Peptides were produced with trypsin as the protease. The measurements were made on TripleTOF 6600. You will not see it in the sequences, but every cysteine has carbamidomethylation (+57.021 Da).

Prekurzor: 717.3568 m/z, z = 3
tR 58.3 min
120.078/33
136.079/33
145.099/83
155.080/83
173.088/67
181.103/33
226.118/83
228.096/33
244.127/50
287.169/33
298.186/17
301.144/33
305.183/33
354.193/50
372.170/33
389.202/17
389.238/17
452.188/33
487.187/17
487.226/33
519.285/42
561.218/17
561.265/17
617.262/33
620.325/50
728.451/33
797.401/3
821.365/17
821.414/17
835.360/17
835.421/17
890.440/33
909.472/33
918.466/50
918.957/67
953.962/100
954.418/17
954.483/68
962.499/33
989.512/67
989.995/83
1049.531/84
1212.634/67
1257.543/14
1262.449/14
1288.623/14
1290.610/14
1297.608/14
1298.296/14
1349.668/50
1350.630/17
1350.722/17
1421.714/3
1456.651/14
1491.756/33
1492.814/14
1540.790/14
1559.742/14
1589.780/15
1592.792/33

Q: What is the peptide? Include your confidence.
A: {"ATAAGWTAAHYSTQLTVDGTK": "high"}

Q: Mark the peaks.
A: {"a2": 145.099, "b2-H2O": 155.080, "b3-H2O": 226.118, "b3": 244.127, "y3-H2O": 287.169, "y3": 305.183, "y5": 519.285, "y6": 620.325, "y17²⁺": 918.466, "y18²⁺": 953.962, "y9": 962.499, "y10": 1049.531, "y11": 1212.634, "y12": 1349.668, "y14": 1491.756, "y15": 1592.792}

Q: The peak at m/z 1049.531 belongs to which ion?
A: For m/z 1049.531, the assignment is y10: the last 10 residues (STQLTVDGTK), charge 1+.

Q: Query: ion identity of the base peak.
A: You are looking at y18²⁺ at m/z 953.962, which corresponds to the last 18 residues (AGWTAAHYSTQLTVDGTK), charge 2+.

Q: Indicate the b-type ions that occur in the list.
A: b3.